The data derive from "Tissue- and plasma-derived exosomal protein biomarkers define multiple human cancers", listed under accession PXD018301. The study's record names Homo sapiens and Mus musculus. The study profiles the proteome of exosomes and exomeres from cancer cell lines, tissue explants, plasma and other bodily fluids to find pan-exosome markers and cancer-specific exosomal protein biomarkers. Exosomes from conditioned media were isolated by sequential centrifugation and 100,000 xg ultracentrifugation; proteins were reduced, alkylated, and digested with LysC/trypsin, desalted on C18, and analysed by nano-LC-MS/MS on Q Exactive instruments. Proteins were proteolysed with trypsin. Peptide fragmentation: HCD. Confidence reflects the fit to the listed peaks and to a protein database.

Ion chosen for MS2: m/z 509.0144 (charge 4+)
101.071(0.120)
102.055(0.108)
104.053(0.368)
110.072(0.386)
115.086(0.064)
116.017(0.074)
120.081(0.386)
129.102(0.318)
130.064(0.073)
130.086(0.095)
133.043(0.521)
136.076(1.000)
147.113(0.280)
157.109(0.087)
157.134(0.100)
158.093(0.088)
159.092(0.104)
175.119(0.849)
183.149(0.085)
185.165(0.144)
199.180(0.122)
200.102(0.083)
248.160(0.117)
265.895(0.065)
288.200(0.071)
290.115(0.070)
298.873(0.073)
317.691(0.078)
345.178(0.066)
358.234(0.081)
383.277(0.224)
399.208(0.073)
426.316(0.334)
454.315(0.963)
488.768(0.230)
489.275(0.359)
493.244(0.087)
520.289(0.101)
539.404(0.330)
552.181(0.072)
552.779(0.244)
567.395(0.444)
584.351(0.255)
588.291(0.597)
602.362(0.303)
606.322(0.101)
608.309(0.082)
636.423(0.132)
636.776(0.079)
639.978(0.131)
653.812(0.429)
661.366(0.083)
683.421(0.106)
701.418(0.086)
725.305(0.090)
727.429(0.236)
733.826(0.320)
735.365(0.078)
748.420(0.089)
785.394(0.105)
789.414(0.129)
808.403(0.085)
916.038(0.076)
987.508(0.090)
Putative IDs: {"RILALC[+57.0215]MGNHELYMRR": 0.90}
Modifications: carbamidomethylation on C6
Calculated mass: 2032.0281 Da
Precursor error: +0.2 ppm
Explained intensity: 55%
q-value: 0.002
Residues whose order the peaks leave open: R1-L3, G8-R15
Identified fragments: 102.055 [Imm-E]; 104.053 [Imm-M]; 110.072 [Imm-H]; 133.043 [Imm-C(cam)]; 136.076 [Imm-Y]; 157.109 [y1-H2O]; 158.093 [y1-NH3]; 175.119 [y1]; 383.277 [b3]; 426.316 [a4]; 454.315 [b4]; 539.404 [a5]; 567.395 [b5]; 588.291 [y9(2+)]; 653.812 [y10(2+)]; 727.429 [b6]; 733.826 [y11(2+)]